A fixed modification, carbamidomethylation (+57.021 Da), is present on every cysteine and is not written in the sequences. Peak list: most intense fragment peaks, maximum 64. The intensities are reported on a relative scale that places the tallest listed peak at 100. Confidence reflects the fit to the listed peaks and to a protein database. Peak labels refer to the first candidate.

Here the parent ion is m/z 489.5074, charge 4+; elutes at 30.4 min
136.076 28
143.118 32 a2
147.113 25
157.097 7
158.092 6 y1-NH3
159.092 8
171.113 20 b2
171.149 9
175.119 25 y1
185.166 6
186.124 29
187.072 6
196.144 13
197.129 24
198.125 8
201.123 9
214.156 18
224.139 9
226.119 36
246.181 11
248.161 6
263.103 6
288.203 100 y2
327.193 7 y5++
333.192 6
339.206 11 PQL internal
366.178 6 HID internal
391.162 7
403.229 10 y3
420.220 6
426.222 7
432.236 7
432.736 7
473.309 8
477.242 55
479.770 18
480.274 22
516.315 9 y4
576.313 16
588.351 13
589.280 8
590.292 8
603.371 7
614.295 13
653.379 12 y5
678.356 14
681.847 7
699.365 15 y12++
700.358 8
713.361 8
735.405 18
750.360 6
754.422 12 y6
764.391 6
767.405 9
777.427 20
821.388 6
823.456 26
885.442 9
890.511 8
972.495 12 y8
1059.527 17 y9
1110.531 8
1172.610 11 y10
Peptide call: VADSGKPQLSSMTHIDIR (secure, 99%)
Mods: none
Formula: C82H139N25O28S
Calculated mass: 1953.9942 Da
Explained intensity: 33%
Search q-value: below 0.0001
From protein: FAT atypical cadherin 1 (Fat1, A0A1L1SQU7)
Location: 3542-3559
Species: Mus musculus
Measured neutral mass: 1954.000 Da

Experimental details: The biological source of the sample is Mus musculus. The sample: strain: GAN-KP gastric cancer cells; material: extracellular vesicles from conditioned medium. Digestion enzyme: trypsin. Which instrument? Q Exactive.